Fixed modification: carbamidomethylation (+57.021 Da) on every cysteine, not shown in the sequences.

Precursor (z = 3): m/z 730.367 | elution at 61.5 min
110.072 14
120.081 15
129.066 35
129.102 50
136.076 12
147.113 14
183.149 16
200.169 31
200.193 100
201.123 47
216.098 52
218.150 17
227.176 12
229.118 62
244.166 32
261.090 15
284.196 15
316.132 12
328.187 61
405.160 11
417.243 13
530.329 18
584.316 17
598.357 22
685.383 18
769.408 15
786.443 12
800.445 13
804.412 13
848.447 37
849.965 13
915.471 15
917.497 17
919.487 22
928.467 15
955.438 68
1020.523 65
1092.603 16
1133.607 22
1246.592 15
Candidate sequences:
1) TNMEDDRVSLLEQQLAQAK (probable, 90%)
Calculated mass: 2188.0794 Da | Bonds covered: 6 of 18 | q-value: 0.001 | Species: Apis mellifera | Neutral mass: 2188.079 Da | Order taken from the database: T1-N2, M3-E12, A16-Q17
Peaks accounted for:
110.072 14 unknown
120.081 15 unknown
129.066 35 unknown
129.102 50 y1-H2O
136.076 12 unknown
147.113 14 y1
183.149 16 unknown
200.169 31 unknown
200.193 100 unknown
201.123 47 y2-NH3
216.098 52 b2
218.150 17 y2
227.176 12 unknown
229.118 62 unknown
244.166 32 unknown
261.090 15 unknown
284.196 15 unknown
316.132 12 unknown
328.187 61 unknown
405.160 11 unknown
417.243 13 y4
530.329 18 y5
584.316 17 unknown
598.357 22 unknown
685.383 18 unknown
769.408 15 unknown
786.443 12 y7
800.445 13 unknown
804.412 13 unknown
848.447 37 y15-H2O^2
849.965 13 unknown
915.471 15 unknown
917.497 17 unknown
919.487 22 unknown
928.467 15 unknown
955.438 68 unknown
1020.523 65 unknown
1092.603 16 unknown
1133.607 22 unknown
1246.592 15 unknown

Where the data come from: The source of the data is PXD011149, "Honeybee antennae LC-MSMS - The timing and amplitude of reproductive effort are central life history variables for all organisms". Sample from Apis mellifera. Digestion enzyme: trypsin. The data come from Q Exactive.